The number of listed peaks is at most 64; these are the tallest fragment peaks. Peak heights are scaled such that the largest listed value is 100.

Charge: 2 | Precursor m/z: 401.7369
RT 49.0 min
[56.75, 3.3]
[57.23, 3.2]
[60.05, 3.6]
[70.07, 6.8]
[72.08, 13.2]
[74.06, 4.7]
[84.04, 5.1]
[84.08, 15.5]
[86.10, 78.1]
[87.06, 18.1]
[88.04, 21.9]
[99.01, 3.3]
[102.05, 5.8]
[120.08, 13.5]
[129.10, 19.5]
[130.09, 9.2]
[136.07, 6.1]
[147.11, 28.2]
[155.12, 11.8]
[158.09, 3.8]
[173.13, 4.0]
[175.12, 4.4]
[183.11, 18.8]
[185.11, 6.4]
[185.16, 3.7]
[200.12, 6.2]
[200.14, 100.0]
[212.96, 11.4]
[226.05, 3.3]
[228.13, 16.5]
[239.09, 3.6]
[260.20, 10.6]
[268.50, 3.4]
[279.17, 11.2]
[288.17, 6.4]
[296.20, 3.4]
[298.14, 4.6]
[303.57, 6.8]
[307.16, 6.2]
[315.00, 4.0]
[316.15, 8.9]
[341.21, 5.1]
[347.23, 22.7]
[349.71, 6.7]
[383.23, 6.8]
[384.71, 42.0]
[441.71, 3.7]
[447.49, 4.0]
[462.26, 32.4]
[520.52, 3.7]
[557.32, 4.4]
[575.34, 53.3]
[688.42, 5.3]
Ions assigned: 147.11 [y1 +K], 260.20 [y2 +I], 347.23 [y3 +S], 462.26 [y4 +D], 575.34 [y5 +L], 288.17 [y5²⁺], 688.42 [y6 +L], 228.13 [b2 +NL], 341.21 [b3 +L], 129.10 [y1-H2O], 130.09 [y1-NH3], 279.17 [y5-H2O²⁺], 87.06 [a1], 200.14 [a2], 298.14 [int. LDS-H2O], 316.15 [int. LDS], 60.05 [S immonium], 84.08 [K-NH3 immonium], 86.10 [L/I immonium], 88.04 [D immonium]
Assignment: NLLDSIK
Probability correct: 75%
Other possibilities: NLIDSLK - 25%
The sequence fits with Ile and with Leu.

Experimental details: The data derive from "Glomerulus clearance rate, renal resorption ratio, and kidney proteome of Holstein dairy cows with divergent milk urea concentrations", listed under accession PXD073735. The sample comes from Bos taurus. Recorded for this sample: strain: German Holstein; material: kidney cortex and medulla; medium: total mixed ration, 15% crude protein. Digestion enzyme: trypsin. Spectra from Q Exactive HF.